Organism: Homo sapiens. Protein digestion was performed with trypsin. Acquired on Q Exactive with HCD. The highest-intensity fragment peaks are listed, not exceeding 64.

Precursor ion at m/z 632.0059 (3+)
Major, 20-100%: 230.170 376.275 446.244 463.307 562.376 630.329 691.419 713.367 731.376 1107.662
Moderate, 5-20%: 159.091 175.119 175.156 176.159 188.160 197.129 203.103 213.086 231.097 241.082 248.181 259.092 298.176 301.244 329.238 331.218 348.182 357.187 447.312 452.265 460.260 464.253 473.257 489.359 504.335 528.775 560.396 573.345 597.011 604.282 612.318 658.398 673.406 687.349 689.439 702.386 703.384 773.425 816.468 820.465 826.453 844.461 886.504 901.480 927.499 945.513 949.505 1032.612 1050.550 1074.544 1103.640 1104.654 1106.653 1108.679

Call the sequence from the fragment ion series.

The precursor ion at m/z 632.0059 carries charge 3+, so its neutral mass is 1892.996 Da.

y ladder as read from the C-terminus, with water plus a proton (19.018) as the base:
y1 376.275: +357.257 = K(+229.16)
y2 463.307: +87.032 = S
y3 562.376: +99.069 = V
y4 691.419: +129.043 = E
y5 820.465: +129.046 = E
y6 949.505: +129.040 = E
y7 1050.550: +101.045 = T
MH+ - last y ion: 843.45 = an unread stretch

The b series is read from the N-terminus and starts from a proton (1.007):
b1 331.218: +330.211 = T with the terminal +229.16
b2 446.244: +115.026 = D
b4 630.329: +184.085 = a gap that may be P + S (this step gives no order)
b5 731.376: +101.047 = T
b6 844.461: +113.085 = L/I
b7 945.513: +101.052 = T
b8 1074.544: +129.031 = E

Reading, N- to C-terminus: [TMT6plex]-TD<184.085>TLTEEEVSK[TMT6plex] (unresolved stretches are given as masses). L is written for L/I.

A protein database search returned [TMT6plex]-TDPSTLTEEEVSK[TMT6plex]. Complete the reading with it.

The gap of 184.085 is PS, calculated 184.085.
Whole peptide: calculated 1892.998 Da, measured 1892.996.

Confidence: very high, 99%
Matched peaks: y2 at 463.31, cleaved tag at 230.17, b2 at 446.24, y1 at 376.28, y3 at 562.38, b5 at 731.38, b5-H2O at 713.37, y4 at 691.42, b4 at 630.33, b6 at 844.46, b4-H2O at 612.32, a5 at 703.38, TE internal at 231.10, EE internal at 259.09, b7-H2O at 927.50, b1 at 331.22, EE-H2O internal at 241.08, b7 at 945.51, a6 at 816.47, y5 at 820.47, b8 at 1074.54, DP internal at 213.09, TE-CO internal at 203.10, y6 at 949.51, y4-H2O at 673.41, y7 at 1050.55, b6-H2O at 826.45
Likely co-fragmented peptide: [TMT6plex]-TEIEALK[TMT6plex] (2+, m/z 631.39): b2 at 460.26, y2 at 489.36, y3 at 560.40, b3 at 573.35, y4 at 689.44, b4 at 702.39, b5 at 773.43, b6 at 886.50